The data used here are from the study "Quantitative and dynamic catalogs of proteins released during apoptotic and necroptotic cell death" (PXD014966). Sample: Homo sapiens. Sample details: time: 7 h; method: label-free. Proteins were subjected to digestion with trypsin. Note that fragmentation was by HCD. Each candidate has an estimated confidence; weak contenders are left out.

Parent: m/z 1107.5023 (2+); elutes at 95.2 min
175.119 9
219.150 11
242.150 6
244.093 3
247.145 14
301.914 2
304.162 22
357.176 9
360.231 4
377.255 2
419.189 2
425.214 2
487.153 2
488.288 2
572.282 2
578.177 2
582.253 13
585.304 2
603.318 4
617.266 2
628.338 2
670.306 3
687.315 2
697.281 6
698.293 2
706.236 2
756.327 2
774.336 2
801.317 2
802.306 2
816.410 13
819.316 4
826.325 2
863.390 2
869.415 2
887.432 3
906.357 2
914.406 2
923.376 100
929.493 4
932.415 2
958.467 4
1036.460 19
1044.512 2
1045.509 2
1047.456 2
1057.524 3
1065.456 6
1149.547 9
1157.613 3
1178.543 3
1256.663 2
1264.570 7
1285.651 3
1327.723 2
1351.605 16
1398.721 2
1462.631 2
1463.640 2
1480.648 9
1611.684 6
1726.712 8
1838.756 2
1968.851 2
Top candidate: FVLQDMESDIIPEDYDER
P(correct): 99%
Mods: none
Chemical formula: C96H144N22O36S
Calculated mass: 2212.9834 Da
Precursor error: +3.0 ppm
Matched intensity: 77%
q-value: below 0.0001
Protein: Src kinase-associated phosphoprotein 2 (SKAP2, O75563)
Organism: Homo sapiens
Observed mass: 2212.990 Da
Residues the ladder does not order: F1-V2
Identified fragments:
| m/z | ion |
|---|---|
| 175.119 | y(1) |
| 304.162 | y(2) |
| 419.189 | y(3) |
| 582.253 | y(4) |
| 697.281 | y(5) |
| 826.325 | y(6) |
| 923.376 | y(7) |
| 1036.460 | y(8) |
| 1149.547 | y(9) |
| 1264.570 | y(10) |
| 1351.605 | y(11) |
| 1480.648 | y(12) |
| 1611.684 | y(13) |
| 1726.712 | y(14) |
| 247.145 | b(2) |
| 360.231 | b(3) |
| 488.288 | b(4) |
| 603.318 | b(5) |
| 1065.456 | b(9) |
| 1178.543 | b(10) |
| 906.357 | y(7)-17 |
| 1462.631 | y(12)-18 |
| 585.304 | b(5)-18 |
| 932.415 | b(8)-18 |
| 1047.456 | b(9)-18 |
| 219.150 | a(2) |
| 242.150 | LQ internal |
| 244.093 | QD internal |
| 357.176 | LQD internal |
| 1463.640 | y(12)-18 M+1 |